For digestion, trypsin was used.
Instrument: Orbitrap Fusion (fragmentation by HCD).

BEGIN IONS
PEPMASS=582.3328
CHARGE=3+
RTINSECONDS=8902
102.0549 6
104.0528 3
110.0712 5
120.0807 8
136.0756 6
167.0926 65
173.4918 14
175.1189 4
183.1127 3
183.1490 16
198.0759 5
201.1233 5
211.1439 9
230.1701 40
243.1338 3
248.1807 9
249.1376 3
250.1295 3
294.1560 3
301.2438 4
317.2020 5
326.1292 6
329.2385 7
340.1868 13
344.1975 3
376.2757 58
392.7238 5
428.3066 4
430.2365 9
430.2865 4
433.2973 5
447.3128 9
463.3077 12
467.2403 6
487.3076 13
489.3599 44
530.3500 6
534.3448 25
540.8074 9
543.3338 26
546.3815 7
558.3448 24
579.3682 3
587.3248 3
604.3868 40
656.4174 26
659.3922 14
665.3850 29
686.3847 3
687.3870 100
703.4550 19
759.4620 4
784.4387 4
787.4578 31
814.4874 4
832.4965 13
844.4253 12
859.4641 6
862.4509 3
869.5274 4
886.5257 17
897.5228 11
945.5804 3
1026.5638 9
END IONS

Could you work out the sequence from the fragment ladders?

Given a precursor m/z of 582.3328 and a charge of 3+, the neutral mass equals 1743.977 Da.

y ladder as read from the C-terminus, with water plus a proton (19.018) as the base:
y1 376.2757: +357.2579 = K(+229.16)
y2 463.3077: +87.0320 = S
y3 534.3448: +71.0371 = A
y4 665.3850: +131.0402 = M
y5 859.4641: +194.0791 = H(+57.02)
Step from the final y ion to the whole peptide (MH+): 885.52 = a gap, not read here

b ladder, read from the N-terminal end, beginning with a proton (1.007):
b1 329.2385: +328.2312 = V with the terminal +229.16
b2 428.3066: +99.0681 = V
b3 543.3338: +115.0272 = D
b4 656.4174: +113.0836 = L/I
b5 787.4578: +131.0404 = M
b6 886.5257: +99.0679 = V

The spectrum matches (tmt)-VVDLMVH(cam)MASK(tmt), whose calculated mass is 1743.978 Da. Telling L from I takes more than these masses.

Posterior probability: 90%
Assigned peaks:
imm(M) 104.05
imm(H) 110.07
cleaved tag 230.17
a1+ 301.24
b1+ 329.24
internal LMV 344.20
y1+ 376.28
b2+ 428.31
y5++ 430.24
y2+ 463.31
y3+ 534.34
b7++ 540.81
b3+ 543.33
b4+ 656.42
y4+ 665.39
a5+ 759.46
b5+ 787.46
y5+ 859.46
b6+ 886.53